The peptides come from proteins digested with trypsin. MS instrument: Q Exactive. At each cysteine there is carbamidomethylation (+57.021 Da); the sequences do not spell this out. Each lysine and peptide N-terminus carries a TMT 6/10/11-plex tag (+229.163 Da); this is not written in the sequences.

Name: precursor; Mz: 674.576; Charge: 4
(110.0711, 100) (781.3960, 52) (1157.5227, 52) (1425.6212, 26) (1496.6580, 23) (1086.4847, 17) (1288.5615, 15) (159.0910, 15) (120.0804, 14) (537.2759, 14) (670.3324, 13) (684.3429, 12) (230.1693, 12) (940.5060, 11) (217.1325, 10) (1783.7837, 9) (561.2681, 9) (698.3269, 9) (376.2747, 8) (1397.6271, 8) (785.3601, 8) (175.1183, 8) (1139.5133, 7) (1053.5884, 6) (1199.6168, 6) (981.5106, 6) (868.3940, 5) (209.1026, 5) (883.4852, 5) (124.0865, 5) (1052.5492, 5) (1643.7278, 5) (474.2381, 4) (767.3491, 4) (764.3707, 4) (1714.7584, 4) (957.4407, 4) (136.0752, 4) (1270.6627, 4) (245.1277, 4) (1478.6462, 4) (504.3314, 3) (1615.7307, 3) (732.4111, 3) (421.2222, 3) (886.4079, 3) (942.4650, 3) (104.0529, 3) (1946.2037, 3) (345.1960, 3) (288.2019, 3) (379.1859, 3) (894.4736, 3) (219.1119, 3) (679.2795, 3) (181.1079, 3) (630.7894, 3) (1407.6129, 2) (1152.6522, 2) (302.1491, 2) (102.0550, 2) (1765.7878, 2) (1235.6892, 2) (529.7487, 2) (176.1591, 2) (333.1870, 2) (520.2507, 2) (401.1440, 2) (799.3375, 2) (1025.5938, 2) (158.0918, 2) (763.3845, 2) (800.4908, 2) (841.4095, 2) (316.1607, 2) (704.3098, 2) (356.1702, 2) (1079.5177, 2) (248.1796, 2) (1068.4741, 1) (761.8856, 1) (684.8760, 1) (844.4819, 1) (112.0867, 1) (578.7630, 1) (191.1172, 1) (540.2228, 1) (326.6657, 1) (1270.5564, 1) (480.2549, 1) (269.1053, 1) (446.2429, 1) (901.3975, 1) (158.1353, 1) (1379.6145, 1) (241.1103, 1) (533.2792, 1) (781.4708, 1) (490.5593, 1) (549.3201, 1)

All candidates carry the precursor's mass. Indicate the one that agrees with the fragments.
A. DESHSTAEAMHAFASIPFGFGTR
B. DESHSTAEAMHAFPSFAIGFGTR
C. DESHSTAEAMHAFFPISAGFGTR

Answer: A

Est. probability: 0.99
Ions assigned: imm E (102.06); imm M (104.05); imm H (110.07); imm R-NH3 (112.09); imm F (120.08); y1-NH3 (158.09); y1 (175.12); int(HA-CO) (181.11); int(AF-CO) (191.12); int(HA) (209.10); int(PF-CO) (217.13); int(AF) (219.11); whole tag (230.17); int(MH-CO) (241.11); int(PF) (245.13); int(MH) (269.11); int(PFG) (302.15); y3-NH3 (316.16); y3 (333.19); b1 (345.20); int(HAF) (356.17); a2 (446.24); b2 (474.24); y4 (480.25); y5-NH3 (520.25); a3 (533.28); y5 (537.28); b3 (561.27); a4 (670.33); y6 (684.34); b4 (698.33); b11-H2O++ (704.31); y7-H2O (763.38); y7-NH3 (764.37); b5-H2O (767.35); y7 (781.40); b5 (785.36); b6-H2O (868.39); b6 (886.41); y8 (894.47); b15++ (901.40); b7 (957.44); y9 (981.51); y10 (1052.55); b8-H2O (1068.47); b8 (1086.48); b9-H2O (1139.51); b9 (1157.52); y11 (1199.62); b10-H2O (1270.56); y12 (1270.66); b10 (1288.56); a11 (1397.63); b11-H2O (1407.61); b11 (1425.62); b12-H2O (1478.65); b12 (1496.66); a13 (1615.73); b13 (1643.73); b14 (1714.76); b15-H2O (1783.78)